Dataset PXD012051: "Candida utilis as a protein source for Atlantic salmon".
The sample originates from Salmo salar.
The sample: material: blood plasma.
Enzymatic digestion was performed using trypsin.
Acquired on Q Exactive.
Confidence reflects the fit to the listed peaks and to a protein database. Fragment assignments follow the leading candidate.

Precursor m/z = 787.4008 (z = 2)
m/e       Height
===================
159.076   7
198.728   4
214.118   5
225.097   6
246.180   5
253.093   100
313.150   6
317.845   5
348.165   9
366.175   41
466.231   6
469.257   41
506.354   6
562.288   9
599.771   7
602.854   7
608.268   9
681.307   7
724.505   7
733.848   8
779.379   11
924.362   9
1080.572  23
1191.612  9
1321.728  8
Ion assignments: 253.093 = b2, 366.175 = b3, 1080.572 = y11, 608.268 = b6, 348.165 = b3-H2O, 1191.612 = y12-NH3, 924.362 = b10, 1321.728 = y13, 599.771 = b12-NH3^2, 225.097 = a2
Peptide: DHLQGGGGSDKYVIK
Posterior probability: 90%
Alternative assignments: none
Modified residues: none
Precursor error: -1.6 ppm
Bond coverage: 5 of 14
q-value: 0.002
Organism: Salmo salar
Order not shown by the fragments: D1-H2, G7-D10, K11-K15